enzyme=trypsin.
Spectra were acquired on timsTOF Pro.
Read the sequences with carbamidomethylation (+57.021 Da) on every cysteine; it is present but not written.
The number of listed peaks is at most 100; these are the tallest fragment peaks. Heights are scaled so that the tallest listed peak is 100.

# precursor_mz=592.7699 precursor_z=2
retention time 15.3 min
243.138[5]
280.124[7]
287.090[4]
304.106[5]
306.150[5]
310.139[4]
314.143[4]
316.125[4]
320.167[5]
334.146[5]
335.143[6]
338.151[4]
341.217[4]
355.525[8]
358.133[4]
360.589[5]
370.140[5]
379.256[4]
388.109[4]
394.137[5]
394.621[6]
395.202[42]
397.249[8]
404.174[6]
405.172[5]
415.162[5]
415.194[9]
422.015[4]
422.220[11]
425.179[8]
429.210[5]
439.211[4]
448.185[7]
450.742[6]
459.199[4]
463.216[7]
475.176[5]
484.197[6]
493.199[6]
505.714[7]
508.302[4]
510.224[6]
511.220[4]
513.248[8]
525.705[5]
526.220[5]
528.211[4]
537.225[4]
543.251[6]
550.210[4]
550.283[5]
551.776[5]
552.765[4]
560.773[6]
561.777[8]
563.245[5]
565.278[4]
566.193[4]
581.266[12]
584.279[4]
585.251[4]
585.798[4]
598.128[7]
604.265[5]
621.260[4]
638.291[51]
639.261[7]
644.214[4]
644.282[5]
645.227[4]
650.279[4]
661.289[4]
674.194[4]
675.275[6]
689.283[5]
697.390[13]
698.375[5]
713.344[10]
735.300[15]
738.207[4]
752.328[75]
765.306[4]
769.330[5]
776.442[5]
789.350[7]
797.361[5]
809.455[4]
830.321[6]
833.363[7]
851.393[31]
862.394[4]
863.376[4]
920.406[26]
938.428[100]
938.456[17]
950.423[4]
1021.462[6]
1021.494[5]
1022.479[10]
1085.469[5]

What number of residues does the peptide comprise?
11 residues long.

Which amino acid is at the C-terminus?
Arginine, i.e. R.

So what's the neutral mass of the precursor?
The value is 1183.525 Da, the product of (m/z − 1.00728) and 2.

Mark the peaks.
y3 +YGR 395.202; y4 +D 510.224; y5 +A 581.266; y6 +G 638.291; y7 +N 752.328; y8 +V 851.393; y9 +S 938.428; y10 +M[Oxidation] 1085.469; b3 +VM[Oxidation]S 334.146; b6 +VNG 604.265; y4-NH3 493.199; y6-NH3 621.260; y7-NH3 735.300; y9-H2O 920.406; y10-CH4SO 1021.462; b4-H2O 415.194; a3 306.150; precursor-CH4SO^2 560.773; internal NGAD 358.133; internal M[Oxidation]SVN 448.185

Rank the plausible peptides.
VM[Oxidation]SVNGADYGR
Confidence in the match: 0.99
Competing matches: none

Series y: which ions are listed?
y3, y4, y5, y6, y7, y8, y9 and y10.

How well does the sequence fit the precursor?
By calculation the m/z is 592.7719, which means an error of -3.3 ppm.